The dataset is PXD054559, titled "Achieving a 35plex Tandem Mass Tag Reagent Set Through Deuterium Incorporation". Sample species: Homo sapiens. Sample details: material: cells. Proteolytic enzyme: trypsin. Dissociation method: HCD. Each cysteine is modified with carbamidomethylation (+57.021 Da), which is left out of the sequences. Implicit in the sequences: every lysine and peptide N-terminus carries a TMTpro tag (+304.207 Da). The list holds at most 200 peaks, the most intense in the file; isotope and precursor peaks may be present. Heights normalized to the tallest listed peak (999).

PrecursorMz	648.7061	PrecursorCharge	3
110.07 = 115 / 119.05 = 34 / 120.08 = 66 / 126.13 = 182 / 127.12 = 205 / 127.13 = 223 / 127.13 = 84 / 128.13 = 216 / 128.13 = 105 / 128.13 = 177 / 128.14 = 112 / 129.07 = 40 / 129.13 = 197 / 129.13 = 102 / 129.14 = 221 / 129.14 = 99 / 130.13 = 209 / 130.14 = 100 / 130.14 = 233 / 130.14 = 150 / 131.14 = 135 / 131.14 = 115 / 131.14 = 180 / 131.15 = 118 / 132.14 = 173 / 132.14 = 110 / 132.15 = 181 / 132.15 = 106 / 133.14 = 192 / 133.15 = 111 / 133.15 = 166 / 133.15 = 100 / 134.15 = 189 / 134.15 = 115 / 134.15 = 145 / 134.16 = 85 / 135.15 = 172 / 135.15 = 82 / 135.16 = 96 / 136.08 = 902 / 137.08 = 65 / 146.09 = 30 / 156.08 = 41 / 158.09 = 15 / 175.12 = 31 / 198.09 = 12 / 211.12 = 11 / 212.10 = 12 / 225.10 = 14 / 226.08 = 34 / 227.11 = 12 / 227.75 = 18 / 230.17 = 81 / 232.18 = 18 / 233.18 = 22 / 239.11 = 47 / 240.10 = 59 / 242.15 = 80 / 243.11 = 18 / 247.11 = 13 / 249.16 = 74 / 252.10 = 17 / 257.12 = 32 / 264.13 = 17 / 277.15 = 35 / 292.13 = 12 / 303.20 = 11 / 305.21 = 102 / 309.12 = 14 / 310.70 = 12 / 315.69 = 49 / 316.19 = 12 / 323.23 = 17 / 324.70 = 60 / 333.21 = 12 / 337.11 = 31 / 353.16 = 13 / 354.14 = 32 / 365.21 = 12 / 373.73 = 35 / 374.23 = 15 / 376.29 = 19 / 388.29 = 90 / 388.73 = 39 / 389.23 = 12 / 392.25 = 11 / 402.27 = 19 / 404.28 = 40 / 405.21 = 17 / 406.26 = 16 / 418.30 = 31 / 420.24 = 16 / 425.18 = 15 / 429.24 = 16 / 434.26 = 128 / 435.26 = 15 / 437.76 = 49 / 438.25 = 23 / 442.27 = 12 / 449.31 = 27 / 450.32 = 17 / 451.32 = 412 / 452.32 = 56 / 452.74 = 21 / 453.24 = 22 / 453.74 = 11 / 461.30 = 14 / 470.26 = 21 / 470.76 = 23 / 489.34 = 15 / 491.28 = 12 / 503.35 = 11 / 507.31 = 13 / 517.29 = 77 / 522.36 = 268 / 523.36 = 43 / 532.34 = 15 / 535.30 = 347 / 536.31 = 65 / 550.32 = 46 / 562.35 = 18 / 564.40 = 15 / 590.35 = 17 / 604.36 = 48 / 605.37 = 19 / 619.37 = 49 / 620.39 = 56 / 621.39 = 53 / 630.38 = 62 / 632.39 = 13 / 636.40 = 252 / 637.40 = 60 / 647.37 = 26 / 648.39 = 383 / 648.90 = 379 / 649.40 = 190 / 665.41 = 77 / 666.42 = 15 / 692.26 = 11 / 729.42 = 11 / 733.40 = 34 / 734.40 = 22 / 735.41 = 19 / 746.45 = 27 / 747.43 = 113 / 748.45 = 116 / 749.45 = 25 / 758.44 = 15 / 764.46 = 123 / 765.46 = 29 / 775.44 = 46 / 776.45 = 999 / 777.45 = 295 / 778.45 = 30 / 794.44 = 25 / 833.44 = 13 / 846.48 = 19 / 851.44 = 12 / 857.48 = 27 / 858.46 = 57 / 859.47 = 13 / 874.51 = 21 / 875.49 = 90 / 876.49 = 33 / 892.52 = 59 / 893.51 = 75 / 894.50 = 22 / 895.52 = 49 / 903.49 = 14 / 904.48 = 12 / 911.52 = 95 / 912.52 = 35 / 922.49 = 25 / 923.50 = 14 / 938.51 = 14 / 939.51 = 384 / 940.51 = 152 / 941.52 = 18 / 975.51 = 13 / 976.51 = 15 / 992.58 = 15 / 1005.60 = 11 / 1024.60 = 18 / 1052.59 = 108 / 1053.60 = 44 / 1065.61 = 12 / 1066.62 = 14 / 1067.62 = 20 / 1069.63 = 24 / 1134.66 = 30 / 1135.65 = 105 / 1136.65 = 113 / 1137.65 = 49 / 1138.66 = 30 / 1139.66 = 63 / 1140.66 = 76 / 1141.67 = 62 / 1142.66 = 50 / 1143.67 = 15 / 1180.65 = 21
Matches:
  ETLQYLQQNAK [confident, 99%]
PTMs: only the fixed ones; Calculated monoisotopic mass: 1943.0973 Da; Precursor mass error: -0.4 ppm; Bonds covered: 9 of 10; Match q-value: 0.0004; Species: Homo sapiens; Observed mass: 1943.096 Da
Fragment assignments: 126.13 reporter | 127.12 reporter | 127.13 reporter | 127.13 reporter | 128.13 reporter | 128.13 reporter | 128.13 reporter | 128.14 reporter | 129.13 reporter | 129.13 reporter | 129.14 reporter | 129.14 reporter | 130.13 reporter | 130.14 reporter | 130.14 reporter | 130.14 reporter | 131.14 reporter | 131.14 reporter | 131.14 reporter | 131.15 reporter | 132.14 reporter | 132.14 reporter | 132.15 reporter | 132.15 reporter | 133.14 reporter | 133.15 reporter | 133.15 reporter | 133.15 reporter | 134.15 reporter | 134.15 reporter | 134.15 reporter | 134.16 reporter | 135.15 reporter | 135.15 reporter | 135.16 reporter | 136.08 immonium Y | 137.08 immonium Y M+1 | 242.15 internal LQ | 243.11 internal QN | 249.16 internal YL-CO | 257.12 internal QQ | 264.13 internal QY-CO | 277.15 internal YL | 292.13 internal QY | 305.21 cleaved tag | 405.21 internal LQY | 406.26 a1+ | 434.26 b1+ | 435.26 b1+ M+1 | 451.32 y1+ | 452.32 y1+ M+1 | 507.31 a2+ | 517.29 b2-H2O+ | 522.36 y2+ | 523.36 y2+ M+1 | 535.30 b2+ | 536.31 b2+ M+1 | 619.37 y3-NH3+ | 620.39 a3+ | 630.38 b3-H2O+ | 636.40 y3+ | 637.40 y3+ M+1 | 746.45 y4-H2O+ | 747.43 y4-NH3+ | 748.45 a4+ | 749.45 a4+ M+1 | 758.44 b4-H2O+ | 764.46 y4+ | 765.46 y4+ M+1 | 776.45 b4+ | 777.45 b4+ M+1 | 778.45 b4+ M+2 | 875.49 y5-NH3+ | 876.49 y5-NH3+ M+1 | 892.52 y5+ | 911.52 a5+ | 912.52 a5+ M+1 | 922.49 b5-NH3+ | 923.50 b5-NH3+ M+1 | 939.51 b5+ | 940.51 b5+ M+1 | 941.52 b5+ M+2 | 1005.60 y6+ | 1024.60 a6+ | 1052.59 b6+ | 1053.60 b6+ M+1 | 1180.65 b7+